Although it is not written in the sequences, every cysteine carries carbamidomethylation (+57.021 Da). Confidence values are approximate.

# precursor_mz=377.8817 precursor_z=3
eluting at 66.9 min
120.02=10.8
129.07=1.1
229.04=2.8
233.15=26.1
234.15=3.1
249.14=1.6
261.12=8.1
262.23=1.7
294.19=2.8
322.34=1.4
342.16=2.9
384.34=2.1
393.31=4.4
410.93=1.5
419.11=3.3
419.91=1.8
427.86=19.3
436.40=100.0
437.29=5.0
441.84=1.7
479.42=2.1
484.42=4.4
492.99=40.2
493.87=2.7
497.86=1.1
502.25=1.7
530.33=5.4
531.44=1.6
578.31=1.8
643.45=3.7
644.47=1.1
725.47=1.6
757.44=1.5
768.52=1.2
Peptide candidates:
1) FLNNIHVFK, 0.99
Modifications: none
Elemental formula: C55H82N14O12
Mass error: -0.3 ppm
Share of listed intensity explained: 83%
Bonds covered: 7 of 8
From protein: Alanine--tRNA ligase (alaS, Q601M2)
Position in protein: 527-535
Measured neutral mass: 1130.623 Da
Identified fragments: 294.19 y2 | 393.31 y3 | 530.33 y4 | 643.45 y5 | 757.44 y6 | 436.40 y7(2+) | 492.99 y8(2+) | 261.12 b2 | 427.86 y7-17(2+) | 233.15 a2 | 120.02 imm(F) | 531.44 y4 isotope | 644.47 y5 isotope

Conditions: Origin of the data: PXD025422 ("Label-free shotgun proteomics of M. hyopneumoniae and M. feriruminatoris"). The study covers Mesomycoplasma hyopneumoniae 232 and Mycoplasma feriruminatoris. The sample: strain: 232; material: cells; medium: Hayflick medium without glucose with 0.5% sodium pyruvate; time: 48 h growth. Proteins were proteolysed with trypsin. Fragment spectra were generated by CID and measured on LTQ Orbitrap Velos. Fragment m/z values are accurate only to about 0.5.